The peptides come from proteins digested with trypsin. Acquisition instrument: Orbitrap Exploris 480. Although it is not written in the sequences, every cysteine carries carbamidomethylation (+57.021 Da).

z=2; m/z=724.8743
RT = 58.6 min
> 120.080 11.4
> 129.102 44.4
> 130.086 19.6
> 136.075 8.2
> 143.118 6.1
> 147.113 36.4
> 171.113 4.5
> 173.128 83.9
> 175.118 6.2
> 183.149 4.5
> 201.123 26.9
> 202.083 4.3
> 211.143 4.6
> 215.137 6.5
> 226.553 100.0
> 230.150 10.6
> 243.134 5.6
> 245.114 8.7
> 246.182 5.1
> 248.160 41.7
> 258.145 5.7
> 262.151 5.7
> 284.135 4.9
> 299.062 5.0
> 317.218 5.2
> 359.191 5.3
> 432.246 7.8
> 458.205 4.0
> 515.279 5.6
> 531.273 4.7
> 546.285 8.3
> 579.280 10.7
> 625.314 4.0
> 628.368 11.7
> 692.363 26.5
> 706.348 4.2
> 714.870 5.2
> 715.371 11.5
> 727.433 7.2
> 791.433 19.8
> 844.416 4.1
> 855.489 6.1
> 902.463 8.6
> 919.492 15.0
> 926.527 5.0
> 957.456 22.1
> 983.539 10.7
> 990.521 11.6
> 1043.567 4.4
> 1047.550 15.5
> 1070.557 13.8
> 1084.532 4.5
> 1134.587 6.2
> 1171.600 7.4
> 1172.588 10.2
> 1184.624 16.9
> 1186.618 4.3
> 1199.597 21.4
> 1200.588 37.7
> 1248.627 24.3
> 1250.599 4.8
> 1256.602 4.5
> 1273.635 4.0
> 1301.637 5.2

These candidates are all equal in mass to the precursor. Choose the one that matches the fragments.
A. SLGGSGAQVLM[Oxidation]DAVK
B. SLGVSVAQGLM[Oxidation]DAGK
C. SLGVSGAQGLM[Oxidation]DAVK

A: SLGGSGAQVLM[Oxidation]DAVK.

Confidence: 99%
Annotated peaks: y1 147.113 | y2 246.182 | y3 317.218 | y4 432.246 | y5 579.280 | y6 692.363 | y7 791.433 | y8 919.492 | y9 990.521 | y10 1047.550 | y11 1134.587 | y13 1248.627 | b2 201.123 | b3 258.145 | y1-H2O 129.102 | y1-NH3 130.086 | y6-CH4SO 628.368 | y7-CH4SO 727.433 | y8-CH4SO 855.489 | y8-NH3 902.463 | y9-CH4SO 926.527 | y10-H2O 2+ 515.279 | y13-CH4SO 1184.624 | a2 173.128 | a3 230.150 | internal-GGS 202.083